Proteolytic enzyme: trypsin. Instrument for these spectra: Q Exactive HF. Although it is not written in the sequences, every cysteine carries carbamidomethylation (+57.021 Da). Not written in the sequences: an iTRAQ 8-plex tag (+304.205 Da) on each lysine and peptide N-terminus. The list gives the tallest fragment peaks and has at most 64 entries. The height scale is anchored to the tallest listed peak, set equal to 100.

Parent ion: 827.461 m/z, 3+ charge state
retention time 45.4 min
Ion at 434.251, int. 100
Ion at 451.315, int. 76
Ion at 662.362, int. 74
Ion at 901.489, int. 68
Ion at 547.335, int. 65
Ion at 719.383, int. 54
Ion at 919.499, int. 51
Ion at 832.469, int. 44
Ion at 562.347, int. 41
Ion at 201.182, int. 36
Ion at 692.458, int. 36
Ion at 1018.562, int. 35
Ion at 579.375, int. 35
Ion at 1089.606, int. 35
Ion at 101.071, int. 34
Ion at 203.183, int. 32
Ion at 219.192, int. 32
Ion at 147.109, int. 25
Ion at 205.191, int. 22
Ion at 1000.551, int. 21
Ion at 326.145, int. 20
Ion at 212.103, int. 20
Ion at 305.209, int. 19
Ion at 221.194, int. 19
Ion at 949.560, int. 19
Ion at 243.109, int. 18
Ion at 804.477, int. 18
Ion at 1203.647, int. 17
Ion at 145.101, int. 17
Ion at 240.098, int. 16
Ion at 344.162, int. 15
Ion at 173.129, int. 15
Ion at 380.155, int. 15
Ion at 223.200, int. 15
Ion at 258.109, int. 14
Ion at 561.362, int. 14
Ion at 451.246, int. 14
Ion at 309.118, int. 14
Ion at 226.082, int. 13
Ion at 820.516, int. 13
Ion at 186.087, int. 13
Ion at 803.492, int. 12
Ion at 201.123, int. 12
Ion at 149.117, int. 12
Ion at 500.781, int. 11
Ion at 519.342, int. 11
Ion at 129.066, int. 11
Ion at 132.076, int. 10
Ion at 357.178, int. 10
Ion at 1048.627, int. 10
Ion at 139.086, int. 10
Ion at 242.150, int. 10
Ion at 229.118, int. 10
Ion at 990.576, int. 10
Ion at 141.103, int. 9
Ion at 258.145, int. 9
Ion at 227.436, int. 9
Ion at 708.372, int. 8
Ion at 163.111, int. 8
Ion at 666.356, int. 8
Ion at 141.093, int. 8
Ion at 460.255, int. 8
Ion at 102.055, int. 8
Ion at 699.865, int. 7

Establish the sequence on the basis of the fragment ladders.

Precursor record: m/z 827.461 | charge 3+ | neutral mass 2479.361 Da.

Here is the y series, read from the C-terminus and starting from water plus a proton (19.018):
y1 451.315: +432.297 = K(+304.21)
y2 579.375: +128.060 = Q
y3 692.458: +113.083 = L/I
y4 820.516: +128.058 = Q
y5 949.560: +129.044 = E
y6 1048.627: +99.067 = V
Subtracting the last y ion from MH+: 1431.74 = residues not identified by this step

Beginning at a proton (1.007), read the b ions from the N-terminus:
b1 434.251: +433.244 = E with the terminal +304.21
b2 547.335: +113.084 = L/I
b3 662.362: +115.027 = tentatively D
b4 719.383: +57.021 = G
b5 832.469: +113.086 = L/I
b6 919.499: +87.030 = S
b7 1018.562: +99.063 = V
b8 1089.606: +71.044 = A
b9 1203.647: +114.041 = N

From b 1203.647, y 1048.627 and the neutral mass: 229.10 = perhaps Q + T (order unknown)

Sequence with mass gaps: EL[115.027 Da]GLSVAN[229.10 Da]VEQLQK. Each L may be isoleucine.

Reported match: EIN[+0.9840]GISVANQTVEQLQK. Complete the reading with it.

115.027 Da is N[+0.9840], whose residues add up to 115.027.
229.10 Da is QT, whose residues add up to 229.106.
The peptide's calculated mass is 2479.374 Da.

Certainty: confident, 99%
Fragment matches: 451.315 [y1] | 579.375 [y2] | 692.458 [y3] | 820.516 [y4] | 949.560 [y5] | 1048.627 [y6] | 434.251 [b1] | 547.335 [b2] | 662.362 [b3] | 719.383 [b4] | 832.469 [b5] | 919.499 [b6] | 1018.562 [b7] | 1089.606 [b8] | 1203.647 [b9] | 561.362 [y2-H2O] | 562.347 [y2-NH3] | 803.492 [y4-NH3] | 901.489 [b6-H2O] | 1000.551 [b7-H2O] | 519.342 [a2] | 804.477 [a5] | 990.576 [a7] | 173.129 [int. IS-CO] | 186.087 [int. AN] | 201.123 [int. IS] | 229.118 [int. IN[+0.9840]] | 240.098 [int. EQ-H2O] | 242.150 [int. QL] | 243.109 [int. NQ] | 258.109 [int. EQ] | 258.145 [int. GIS] | 357.178 [int. VEQ] | 101.071 [immonium Q] | 102.055 [immonium E] | 305.209 [intact tag]